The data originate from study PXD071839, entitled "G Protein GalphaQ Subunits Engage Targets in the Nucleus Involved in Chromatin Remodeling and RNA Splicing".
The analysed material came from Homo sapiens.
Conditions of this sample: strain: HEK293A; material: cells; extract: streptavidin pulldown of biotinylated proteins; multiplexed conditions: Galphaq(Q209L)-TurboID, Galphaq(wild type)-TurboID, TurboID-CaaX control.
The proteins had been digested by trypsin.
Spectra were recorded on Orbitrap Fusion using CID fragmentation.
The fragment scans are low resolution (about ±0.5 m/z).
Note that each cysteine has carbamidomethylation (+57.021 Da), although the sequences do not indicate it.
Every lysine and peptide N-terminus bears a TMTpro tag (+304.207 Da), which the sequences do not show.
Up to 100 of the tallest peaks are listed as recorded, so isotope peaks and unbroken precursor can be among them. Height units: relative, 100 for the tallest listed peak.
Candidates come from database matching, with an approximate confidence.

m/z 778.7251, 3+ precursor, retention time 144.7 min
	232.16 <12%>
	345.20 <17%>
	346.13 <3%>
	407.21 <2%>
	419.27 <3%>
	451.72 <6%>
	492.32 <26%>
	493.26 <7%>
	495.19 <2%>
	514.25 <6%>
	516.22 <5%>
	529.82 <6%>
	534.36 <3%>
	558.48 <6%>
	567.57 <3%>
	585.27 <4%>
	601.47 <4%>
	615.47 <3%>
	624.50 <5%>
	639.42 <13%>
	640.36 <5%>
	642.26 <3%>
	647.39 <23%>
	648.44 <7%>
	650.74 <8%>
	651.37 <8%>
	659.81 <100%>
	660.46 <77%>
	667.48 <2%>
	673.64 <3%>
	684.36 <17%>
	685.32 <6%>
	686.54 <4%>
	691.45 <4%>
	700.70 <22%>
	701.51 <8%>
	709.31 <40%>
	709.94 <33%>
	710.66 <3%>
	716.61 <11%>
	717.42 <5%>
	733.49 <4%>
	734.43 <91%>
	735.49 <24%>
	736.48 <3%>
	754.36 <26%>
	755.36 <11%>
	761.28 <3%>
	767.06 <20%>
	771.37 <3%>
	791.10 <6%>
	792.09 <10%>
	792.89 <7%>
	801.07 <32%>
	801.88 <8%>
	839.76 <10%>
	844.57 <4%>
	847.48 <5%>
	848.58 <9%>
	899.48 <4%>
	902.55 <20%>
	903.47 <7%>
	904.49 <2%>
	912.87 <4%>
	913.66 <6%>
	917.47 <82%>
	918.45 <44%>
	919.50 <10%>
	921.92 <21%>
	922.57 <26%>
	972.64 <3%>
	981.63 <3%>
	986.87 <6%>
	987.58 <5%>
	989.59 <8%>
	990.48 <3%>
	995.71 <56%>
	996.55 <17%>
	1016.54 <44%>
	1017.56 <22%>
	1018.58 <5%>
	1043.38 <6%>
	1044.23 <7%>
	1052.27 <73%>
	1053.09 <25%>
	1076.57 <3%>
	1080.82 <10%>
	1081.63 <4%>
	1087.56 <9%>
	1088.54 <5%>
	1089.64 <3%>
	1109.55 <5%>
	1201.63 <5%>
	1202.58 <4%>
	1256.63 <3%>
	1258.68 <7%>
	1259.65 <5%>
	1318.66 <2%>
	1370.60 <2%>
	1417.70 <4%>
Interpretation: NDLSPASSGNAVYDFFIGR, confident, 99%
Modifications: only the fixed ones; Elemental formula: C98[13C]7H157N25[15N]2O33; Theoretical neutral mass: 2333.1613 Da; Precursor error: -3.3 ppm; Explained intensity: 65%; Backbone bonds with an ion: 17 of 18; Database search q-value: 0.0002; Protein match: Delta(14)-sterol reductase LBR (LBR, Q14739); Organism: Homo sapiens; Observed mass: 2333.153 Da
Peak labels:
  232.16 y2
  345.20 y3
  419.27 b1
  492.32 y4
  493.26 y4 iso1
  534.36 b2
  601.47 y10++
  639.42 y5
  640.36 y5 iso1
  647.39 b3
  648.44 b3 iso1
  659.81 b11++
  709.31 b12++
  734.43 b4
  735.49 b4 iso1
  754.36 y6
  755.36 y6 iso1
  792.09 y15-H2O++
  801.07 y15++
  844.57 y16++
  848.58 b14++
  899.48 y7-H2O
  902.55 b6
  903.47 b6 iso1
  917.47 y7
  918.45 y7 iso1
  921.92 b15++
  989.59 b7
  990.48 b7 iso1
  995.71 b16++
  1016.54 y8
  1017.56 y8 iso1
  1052.27 b17++
  1076.57 b8
  1080.82 b18++
  1087.56 y9
  1088.54 y9 iso1
  1201.63 y10
  1202.58 y10 iso1
  1258.68 y11
  1259.65 y11 iso1
  1318.66 b11
  1417.70 b12